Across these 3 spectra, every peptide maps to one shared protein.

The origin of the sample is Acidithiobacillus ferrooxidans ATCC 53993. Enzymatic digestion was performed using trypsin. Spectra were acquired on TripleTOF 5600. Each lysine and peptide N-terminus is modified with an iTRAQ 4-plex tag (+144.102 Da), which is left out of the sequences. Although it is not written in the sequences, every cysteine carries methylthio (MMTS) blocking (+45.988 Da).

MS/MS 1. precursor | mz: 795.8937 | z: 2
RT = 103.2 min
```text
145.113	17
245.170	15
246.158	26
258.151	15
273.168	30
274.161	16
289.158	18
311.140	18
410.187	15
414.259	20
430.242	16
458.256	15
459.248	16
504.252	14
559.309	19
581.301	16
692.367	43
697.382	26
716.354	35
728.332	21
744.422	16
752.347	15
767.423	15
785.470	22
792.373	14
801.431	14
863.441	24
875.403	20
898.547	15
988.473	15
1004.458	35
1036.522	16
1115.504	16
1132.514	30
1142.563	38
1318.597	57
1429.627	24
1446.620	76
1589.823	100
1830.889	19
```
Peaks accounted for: 289.158 y2 +NR, 728.332 y5 +FYE, 875.403 y6 +F, 1004.458 y7 +E, 1132.514 y8 +Q, 1318.597 y9 +W, 273.168 b1 +Q, 459.248 b2 +W, 716.354 b4 +QE, 245.170 a1, 559.309 a3
Best hit: QWQEFFYENR
Reliability: fairly confident, 90%

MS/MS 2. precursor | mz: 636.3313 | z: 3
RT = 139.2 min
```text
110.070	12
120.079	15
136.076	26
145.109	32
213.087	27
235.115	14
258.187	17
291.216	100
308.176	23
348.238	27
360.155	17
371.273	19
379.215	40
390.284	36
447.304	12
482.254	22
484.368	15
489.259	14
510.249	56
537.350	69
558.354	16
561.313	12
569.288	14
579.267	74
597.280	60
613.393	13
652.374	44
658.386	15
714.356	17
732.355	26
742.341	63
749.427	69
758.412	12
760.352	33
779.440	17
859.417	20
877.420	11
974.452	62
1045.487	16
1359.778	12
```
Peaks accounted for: 291.216 y1 +K, 390.284 y2 +V, 537.350 y3 +F, 652.374 y4 +D, 749.427 y5 +P, 308.176 b1 +Y, 379.215 b2 +A, 510.249 b3 +M, 597.280 b4 +S, 760.352 b5 +Y, 859.417 b6 +V, 974.452 b7 +D, 1045.487 b8 +A, 579.267 b4-18, 742.341 b5-18, 482.254 a3, 569.288 a4, 732.355 a5, 213.087 int(PD), 360.155 int(PDF), 120.079 imm F, 136.076 imm Y, 145.109 intact tag
Best hit: YAMSYVDALPDFVK
Reliability: confident, 99%

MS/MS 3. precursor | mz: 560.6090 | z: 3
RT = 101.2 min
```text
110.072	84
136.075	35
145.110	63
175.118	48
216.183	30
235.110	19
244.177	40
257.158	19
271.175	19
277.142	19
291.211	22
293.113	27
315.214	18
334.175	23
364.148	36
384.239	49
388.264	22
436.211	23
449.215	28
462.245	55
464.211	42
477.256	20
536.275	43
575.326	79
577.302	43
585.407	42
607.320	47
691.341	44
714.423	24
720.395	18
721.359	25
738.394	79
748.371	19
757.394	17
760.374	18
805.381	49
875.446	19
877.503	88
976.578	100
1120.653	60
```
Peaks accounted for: 175.118 y1 +R, 462.245 y4 +GMV, 575.326 y5 +L, 738.394 y6 +Y, 875.446 y7 +H, 244.177 b1 +V, 315.214 b2 +A, 464.211 b3 +C, 577.302 b4 +L, 691.341 b5 +N, 805.381 b6 +N, 257.158 y2-17, 721.359 y6-17, 216.183 a1, 436.211 a3, 334.175 int(YLG), 110.072 imm H, 136.075 imm Y, 145.110 intact tag
Best hit: VACLNNHYLGMVR
Reliability: confident, 99%

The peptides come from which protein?
Acetolactate synthase (A4H96_00545, A0A179BQ18).

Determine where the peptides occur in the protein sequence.
VACLNNHYLGMVR (484-496), QWQEFFYENR (497-506), YAMSYVDALPDFVK (507-520).

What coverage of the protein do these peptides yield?
Coverage: 37 of 581 residues, 6%.